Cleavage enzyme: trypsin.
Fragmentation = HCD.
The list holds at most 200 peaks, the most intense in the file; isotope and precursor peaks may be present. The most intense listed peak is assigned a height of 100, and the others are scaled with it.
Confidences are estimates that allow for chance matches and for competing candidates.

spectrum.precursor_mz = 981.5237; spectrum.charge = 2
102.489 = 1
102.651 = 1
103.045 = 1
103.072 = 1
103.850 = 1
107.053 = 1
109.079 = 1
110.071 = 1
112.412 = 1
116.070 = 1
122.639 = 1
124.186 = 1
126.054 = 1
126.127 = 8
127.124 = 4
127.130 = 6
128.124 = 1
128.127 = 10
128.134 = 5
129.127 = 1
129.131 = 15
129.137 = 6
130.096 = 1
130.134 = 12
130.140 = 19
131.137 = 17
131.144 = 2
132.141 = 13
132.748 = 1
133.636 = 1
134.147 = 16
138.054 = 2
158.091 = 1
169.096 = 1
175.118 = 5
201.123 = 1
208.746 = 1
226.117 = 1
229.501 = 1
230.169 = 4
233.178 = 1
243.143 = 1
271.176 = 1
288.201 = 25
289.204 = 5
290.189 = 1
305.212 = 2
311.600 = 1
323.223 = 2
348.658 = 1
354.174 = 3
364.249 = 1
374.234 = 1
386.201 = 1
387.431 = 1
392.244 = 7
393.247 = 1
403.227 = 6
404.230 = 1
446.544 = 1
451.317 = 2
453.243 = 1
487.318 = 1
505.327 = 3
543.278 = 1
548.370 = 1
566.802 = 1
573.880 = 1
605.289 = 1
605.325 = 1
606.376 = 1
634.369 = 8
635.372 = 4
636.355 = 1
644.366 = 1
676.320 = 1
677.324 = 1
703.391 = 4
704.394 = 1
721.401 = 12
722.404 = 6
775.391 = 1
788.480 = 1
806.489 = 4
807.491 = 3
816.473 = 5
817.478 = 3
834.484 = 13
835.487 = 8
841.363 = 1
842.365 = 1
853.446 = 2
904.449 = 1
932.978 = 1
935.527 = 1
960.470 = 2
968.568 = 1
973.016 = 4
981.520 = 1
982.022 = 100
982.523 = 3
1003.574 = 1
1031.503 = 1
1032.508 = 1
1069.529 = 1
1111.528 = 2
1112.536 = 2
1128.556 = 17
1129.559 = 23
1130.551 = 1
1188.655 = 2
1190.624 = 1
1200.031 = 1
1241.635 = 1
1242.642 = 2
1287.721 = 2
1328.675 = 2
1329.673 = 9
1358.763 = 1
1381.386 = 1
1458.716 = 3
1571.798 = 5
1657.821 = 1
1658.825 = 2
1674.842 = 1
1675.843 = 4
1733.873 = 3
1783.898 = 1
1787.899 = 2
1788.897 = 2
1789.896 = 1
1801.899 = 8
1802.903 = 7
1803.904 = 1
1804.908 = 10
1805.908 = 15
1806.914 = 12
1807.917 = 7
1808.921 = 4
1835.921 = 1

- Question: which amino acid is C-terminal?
  Arginine, i.e. R.

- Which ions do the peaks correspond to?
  [(175.118, "y1 +R"), (288.201, "y2 +L"), (403.227, "y3 +D"), (605.289, "y5 +SD"), (676.320, "y6 +A"), (775.391, "y7 +V"), (960.470, "y9 +GQ"), (1031.503, "y10 +A"), (1128.556, "y11 +P"), (1241.635, "y12 +I"), (1328.675, "y13 +S"), (392.244, "b1 +(tmtpro)-S"), (505.327, "b2 +L"), (634.369, "b3 +E"), (721.401, "b4 +S"), (834.484, "b5 +I"), (1674.842, "b14"), (158.091, "y1-NH3"), (271.176, "y2-NH3"), (386.201, "y3-NH3"), (1111.528, "y11-NH3"), (487.318, "b2-H2O"), (703.391, "b4-H2O"), (816.473, "b5-H2O"), (1657.821, "b14-NH3"), (364.249, "a1"), (606.376, "a3"), (806.489, "a5"), (973.016, "precursor-NH3^2"), (981.520, "precursor^2"), (169.096, "internal PA"), (201.123, "internal SI"), (226.117, "internal PAG"), (354.174, "internal PAGQ"), (453.243, "internal PAGQV"), (305.212, "tag ion"), (126.127, "tag reporter"), (127.124, "tag reporter"), (127.130, "tag reporter"), (128.124, "tag reporter"), (128.127, "tag reporter"), (128.134, "tag reporter"), (129.127, "tag reporter"), (129.131, "tag reporter"), (129.137, "tag reporter"), (130.134, "tag reporter"), (130.140, "tag reporter"), (131.137, "tag reporter"), (131.144, "tag reporter"), (132.141, "tag reporter"), (134.147, "tag reporter"), (289.204, "y2+i"), (393.247, "b1+i"), (404.230, "y3+i"), (635.372, "b3+i"), (677.324, "y6+i"), (704.394, "b4-H2O+i"), (722.404, "b4+i"), (807.491, "a5+i"), (817.478, "b5-H2O+i"), (835.487, "b5+i"), (1032.508, "y10+i"), (1112.536, "y11-NH3+i"), (1129.559, "y11+i"), (1242.642, "y12+i")]

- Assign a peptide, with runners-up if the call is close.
  (tmtpro)-SLESIPAGQVASDDLR (confident, 99%)

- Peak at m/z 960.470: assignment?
  The peak at m/z 960.470 comes from y9, that is, the last 9 residues (GQVASDDLR), charge 1+.

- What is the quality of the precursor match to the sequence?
  Theory gives m/z 981.5268; the error is then -3.1 ppm.

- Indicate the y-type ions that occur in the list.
  y1, y2, y3, y5, y6, y7, y9, y10, y11, y12 and y13.

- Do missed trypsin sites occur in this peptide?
  None present.